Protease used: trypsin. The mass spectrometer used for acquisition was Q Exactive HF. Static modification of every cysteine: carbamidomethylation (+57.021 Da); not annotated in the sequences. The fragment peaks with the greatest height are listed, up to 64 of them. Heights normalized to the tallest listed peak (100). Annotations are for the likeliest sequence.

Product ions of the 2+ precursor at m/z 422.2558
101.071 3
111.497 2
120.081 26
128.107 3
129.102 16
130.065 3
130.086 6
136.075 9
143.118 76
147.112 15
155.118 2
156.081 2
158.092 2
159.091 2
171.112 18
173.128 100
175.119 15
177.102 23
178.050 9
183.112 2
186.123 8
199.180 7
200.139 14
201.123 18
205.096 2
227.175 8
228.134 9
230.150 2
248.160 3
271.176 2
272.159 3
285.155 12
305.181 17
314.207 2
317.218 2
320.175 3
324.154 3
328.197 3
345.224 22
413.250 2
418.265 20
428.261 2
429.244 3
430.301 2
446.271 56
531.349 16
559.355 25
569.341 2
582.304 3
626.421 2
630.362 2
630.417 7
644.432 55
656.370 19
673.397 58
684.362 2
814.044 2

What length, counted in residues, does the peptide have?
It has 8 residues.

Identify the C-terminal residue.
R, that is, arginine.

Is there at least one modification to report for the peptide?
No reportable modification.

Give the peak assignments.
- a2, 143.118
- y1-NH3, 158.092
- b2, 171.112
- y1, 175.119
- internal LN-CO, 200.139
- internal LN, 228.134
- y2-NH3, 271.176
- internal LTG, 272.159
- b3, 285.155
- y3-NH3, 328.197
- y3, 345.224
- parent-H2O 2+, 413.250
- y4-H2O, 428.261
- y4-NH3, 429.244
- y4, 446.271
- y5, 559.355
- y6-NH3, 656.370
- y6, 673.397

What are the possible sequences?
GLNLTGLR - confident

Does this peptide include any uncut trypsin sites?
No missed cleavages.

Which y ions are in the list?
y1, y3, y4, y5 and y6.

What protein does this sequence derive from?
Acyl-[acyl-carrier-protein]--UDP-N-acetylglucosamine O-acyltransferase (lpxA, B9L772, Nautilia profundicola), residues 190 to 197.